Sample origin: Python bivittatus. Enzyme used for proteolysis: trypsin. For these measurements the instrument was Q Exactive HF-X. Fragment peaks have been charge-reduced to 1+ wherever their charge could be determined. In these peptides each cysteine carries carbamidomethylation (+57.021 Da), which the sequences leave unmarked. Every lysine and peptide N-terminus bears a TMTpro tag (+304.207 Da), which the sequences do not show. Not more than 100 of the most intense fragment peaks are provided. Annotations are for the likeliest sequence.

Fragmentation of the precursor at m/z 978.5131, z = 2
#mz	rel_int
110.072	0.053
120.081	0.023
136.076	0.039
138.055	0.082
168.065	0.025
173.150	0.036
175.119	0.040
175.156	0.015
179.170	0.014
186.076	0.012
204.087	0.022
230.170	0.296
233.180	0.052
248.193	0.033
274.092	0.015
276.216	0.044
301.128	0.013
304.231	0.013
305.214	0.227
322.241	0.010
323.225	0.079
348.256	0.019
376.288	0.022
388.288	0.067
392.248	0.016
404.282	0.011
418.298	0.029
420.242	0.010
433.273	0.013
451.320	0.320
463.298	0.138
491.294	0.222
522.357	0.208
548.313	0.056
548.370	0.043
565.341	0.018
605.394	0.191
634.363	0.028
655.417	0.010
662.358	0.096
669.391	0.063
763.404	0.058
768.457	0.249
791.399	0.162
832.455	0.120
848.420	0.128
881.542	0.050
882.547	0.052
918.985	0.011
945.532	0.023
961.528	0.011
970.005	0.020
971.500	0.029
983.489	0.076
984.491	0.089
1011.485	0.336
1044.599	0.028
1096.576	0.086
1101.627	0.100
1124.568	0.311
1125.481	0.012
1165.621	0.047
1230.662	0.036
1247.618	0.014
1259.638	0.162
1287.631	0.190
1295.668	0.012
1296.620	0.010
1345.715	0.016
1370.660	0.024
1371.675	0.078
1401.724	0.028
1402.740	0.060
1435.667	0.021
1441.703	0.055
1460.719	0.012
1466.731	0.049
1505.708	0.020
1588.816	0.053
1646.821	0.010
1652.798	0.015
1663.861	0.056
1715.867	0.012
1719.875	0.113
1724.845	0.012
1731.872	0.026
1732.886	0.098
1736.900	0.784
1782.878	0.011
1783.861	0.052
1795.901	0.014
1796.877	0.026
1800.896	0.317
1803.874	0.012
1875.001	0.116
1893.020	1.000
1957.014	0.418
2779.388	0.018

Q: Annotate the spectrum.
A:
- y1 +K, 451.320
- y2 +A, 522.357
- y3 +M(ox), 669.391
- y4 +Y, 832.455
- y5 +I, 945.532
- y7 +GY, 1165.621
- b1 +W, 491.294
- b2 +G, 548.313
- b3 +N, 662.358
- b4 +E, 791.399
- b5 +G, 848.420
- b6 +Y, 1011.485
- b7 +I, 1124.568
- b8 +Y, 1287.631
- b10 +M(ox)A, 1505.708
- y3-64, 605.394
- y4-64, 768.457
- y5-64, 881.542
- y6-64, 1044.599
- y7-64, 1101.627
- y8-64, 1230.662
- y10-64, 1401.724
- b9-64, 1370.660
- b10-64, 1441.703
- a1, 463.298
- a3, 634.363
- a4, 763.404
- a6, 983.489
- a7, 1096.576
- a8, 1259.638
- precursor-17^2, 970.005
- immonium Y, 136.076
- intact tag, 305.214
- y5-64 isotope, 882.547
- a6 isotope, 984.491

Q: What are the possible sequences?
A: WGNEGYIYM(ox)AK - 99%

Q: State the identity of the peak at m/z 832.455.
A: What appears at m/z 832.455 is y4, namely the last 4 residues (YMAK), charge 1+.

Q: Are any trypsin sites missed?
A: The peptide contains none.